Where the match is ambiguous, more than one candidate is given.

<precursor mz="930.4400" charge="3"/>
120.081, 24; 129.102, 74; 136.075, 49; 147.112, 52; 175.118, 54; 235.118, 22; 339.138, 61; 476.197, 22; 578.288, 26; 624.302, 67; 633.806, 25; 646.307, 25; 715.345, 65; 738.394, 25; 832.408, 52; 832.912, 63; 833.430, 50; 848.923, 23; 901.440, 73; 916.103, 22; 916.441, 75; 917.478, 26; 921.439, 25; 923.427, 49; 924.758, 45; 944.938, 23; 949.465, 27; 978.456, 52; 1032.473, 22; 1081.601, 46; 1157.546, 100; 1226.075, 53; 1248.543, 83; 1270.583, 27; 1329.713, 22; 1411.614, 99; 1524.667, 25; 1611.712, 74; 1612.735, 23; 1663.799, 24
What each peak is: 175.118 [y1 +R]; 578.288 [y5]; 715.345 [y6 +H]; 901.440 [y7 +W]; 1032.473 [y8 +M]; 1248.543 [y10 +SE]; 1411.614 [y11 +Y]; 1524.667 [y12 +I]; 1611.712 [y13 +S]; 923.427 [y15(2+) +PH]; 1157.546 [y20(2+)]; 1226.075 [y21(2+) +H]; 339.138 [b3 +[Carbamyl]-GTH]; 476.197 [b4 +H]; 646.307 [b6 +GL]; 944.938 [b17(2+)]; 624.302 [b12-18(2+)]; 924.758 [precursor-17(3+)]; 235.118 [int. PH]; 136.075 [imm Y]
Proposed peptides:
* [Carbamyl]-GTHHGLLANPHSIYSEMWHTQSSR (probable, 90%)
Precursor error: +3.3 ppm | Intensity explained: 58% | Bond coverage: 13 of 23

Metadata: Material from Homo sapiens was analysed. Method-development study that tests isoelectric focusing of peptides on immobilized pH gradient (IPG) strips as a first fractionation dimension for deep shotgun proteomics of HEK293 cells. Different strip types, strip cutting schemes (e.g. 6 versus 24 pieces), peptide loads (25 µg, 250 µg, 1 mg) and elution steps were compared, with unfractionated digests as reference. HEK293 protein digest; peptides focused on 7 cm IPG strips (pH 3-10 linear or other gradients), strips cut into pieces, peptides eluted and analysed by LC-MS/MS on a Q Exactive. The sample: run type: fraction series; strain: HEK293; material: cells; dose: 1 mg peptide; fraction: 04. Peptides were generated by digestion with trypsin. How were the ions fragmented? By HCD.